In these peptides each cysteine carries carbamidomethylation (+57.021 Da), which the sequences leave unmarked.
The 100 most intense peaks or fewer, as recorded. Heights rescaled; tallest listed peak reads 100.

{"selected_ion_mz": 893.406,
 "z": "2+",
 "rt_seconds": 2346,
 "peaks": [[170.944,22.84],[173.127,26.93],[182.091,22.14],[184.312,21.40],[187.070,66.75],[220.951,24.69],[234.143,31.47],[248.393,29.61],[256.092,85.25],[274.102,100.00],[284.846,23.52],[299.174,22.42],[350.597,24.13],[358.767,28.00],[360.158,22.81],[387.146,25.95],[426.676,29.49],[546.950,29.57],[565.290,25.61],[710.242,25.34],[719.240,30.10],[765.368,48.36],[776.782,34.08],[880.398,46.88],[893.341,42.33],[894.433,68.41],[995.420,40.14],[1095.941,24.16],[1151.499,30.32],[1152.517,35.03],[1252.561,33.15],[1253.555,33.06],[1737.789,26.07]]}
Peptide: GESIFTGVDDAEW[+31.9898]LSK
Assignment confidence: probable
Mods: dioxidation on W13
Formula: C78H116N18O30
Calculated mass: 1784.8105 Da
Intensity explained: 48%
Bonds covered: 9 of 15
Organism: Flavobacterium johnsoniae
Order not shown by the fragments: G1-E2, I4-F5, G7-V8, A11-E12, W13-L14, S15-K16
Fragment matches:
ion	m/z
b3	274.102
b3-H2O	256.092
b2	187.070
y6	765.368
y7	880.398
y8	995.420
y11	1252.561
y11 isotope	1253.555
y2	234.143
y10	1151.499
internal-GVDD	387.146
y4	565.290

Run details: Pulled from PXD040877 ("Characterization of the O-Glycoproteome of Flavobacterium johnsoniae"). The sample material stems from Flavobacterium johnsoniae UW101. Sample details: strain: UW101; material: soluble fraction; extract: SDS-PAGE gel bands, trypsin digest. Digestion enzyme: trypsin. Measurements were performed with Orbitrap Fusion Lumos as the instrument.